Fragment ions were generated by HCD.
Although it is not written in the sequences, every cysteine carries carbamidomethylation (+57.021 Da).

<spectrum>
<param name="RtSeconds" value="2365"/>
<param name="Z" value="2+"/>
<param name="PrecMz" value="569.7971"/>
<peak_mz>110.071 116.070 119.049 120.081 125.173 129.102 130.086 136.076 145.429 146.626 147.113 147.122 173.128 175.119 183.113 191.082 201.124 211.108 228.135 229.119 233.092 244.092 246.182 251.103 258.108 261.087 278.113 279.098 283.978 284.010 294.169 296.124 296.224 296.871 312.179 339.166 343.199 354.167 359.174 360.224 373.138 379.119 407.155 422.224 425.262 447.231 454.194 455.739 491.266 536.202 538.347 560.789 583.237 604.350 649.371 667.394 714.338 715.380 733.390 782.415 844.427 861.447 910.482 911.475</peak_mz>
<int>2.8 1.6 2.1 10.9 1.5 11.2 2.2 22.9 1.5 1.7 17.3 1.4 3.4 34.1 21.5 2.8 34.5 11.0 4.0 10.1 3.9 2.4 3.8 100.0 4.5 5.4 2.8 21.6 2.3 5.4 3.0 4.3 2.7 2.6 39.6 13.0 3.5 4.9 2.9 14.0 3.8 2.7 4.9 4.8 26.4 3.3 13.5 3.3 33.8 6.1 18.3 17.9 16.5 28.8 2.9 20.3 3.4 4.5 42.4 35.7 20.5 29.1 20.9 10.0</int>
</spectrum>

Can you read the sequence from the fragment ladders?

For precursor m/z 569.7971 and charge 2+: neutral mass 1137.580 Da.

y ions: C-terminus first, starting mass water plus a proton (19.018):
y1 175.119: +156.101 = R
y2 312.179: +137.060 = H
y3 425.262: +113.083 = L/I
y4 538.347: +113.085 = L/I
y5 667.394: +129.047 = E
y6 782.415: +115.021 = D
y7 910.482: +128.067 = Q
Spacing between the final y ion and MH+: 228.10 = a gap that fits D + L/I, or E + V, or M + P, or N + N (order open)

b series read N-terminus first; origin at a proton (1.007):
b2 229.119: +228.112 = a gap that fits D + L/I, or E + V, or M + P (order open)
b(n) 714.338: +485.219 = unidentified residues
Difference between MH+ less water and the last b ion: 406.24 = unidentified residues

That gives [228.112]QDELLHR; these steps do not settle the rest. I and L are not distinguished.

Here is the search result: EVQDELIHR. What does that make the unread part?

EV accounts for the 228.112 gap (calc. 228.111).
Its calculated mass is 1137.578 Da, and the precursor gives 1137.580.

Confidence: secure, 99%
Fragment matches: 110.071 (imm H), 175.119 (y1), 201.124 (a2), 211.108 (b2-H2O), 228.135 (int. VQ), 229.119 (b2), 244.092 (int. QD), 294.169 (y2-H2O), 312.179 (y2), 339.166 (b3-H2O), 373.138 (int. QDE), 425.262 (y3), 447.231 (y7-NH3²⁺), 454.194 (b4-H2O), 455.739 (y7²⁺), 538.347 (y4), 560.789 (precursor-H2O²⁺), 583.237 (b5-H2O), 667.394 (y5), 714.338 (b6), 782.415 (y6), 910.482 (y7)